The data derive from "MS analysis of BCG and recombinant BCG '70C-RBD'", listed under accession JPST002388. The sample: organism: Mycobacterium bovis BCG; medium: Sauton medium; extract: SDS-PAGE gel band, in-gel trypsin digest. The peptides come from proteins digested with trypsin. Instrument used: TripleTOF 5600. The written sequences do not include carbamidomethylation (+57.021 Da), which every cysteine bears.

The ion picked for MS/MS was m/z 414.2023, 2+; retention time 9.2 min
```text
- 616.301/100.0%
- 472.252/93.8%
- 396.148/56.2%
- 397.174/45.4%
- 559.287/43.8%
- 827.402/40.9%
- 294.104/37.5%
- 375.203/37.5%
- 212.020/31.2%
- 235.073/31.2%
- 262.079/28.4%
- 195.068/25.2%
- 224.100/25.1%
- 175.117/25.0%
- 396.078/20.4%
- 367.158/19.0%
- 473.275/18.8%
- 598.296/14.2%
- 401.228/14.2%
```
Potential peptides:
- NPGSPAER: 0.99
Modifications: none
Elemental formula: C33H54N12O13
Monoisotopic mass: 826.3933 Da
Precursor mass error: -4.0 ppm
Share of listed intensity explained: 50%
Annotated peaks: 175.117 [y1], 375.203 [y3], 472.252 [y4], 559.287 [y5], 598.296 [y6-H2O], 616.301 [y6], 827.402 [precursor]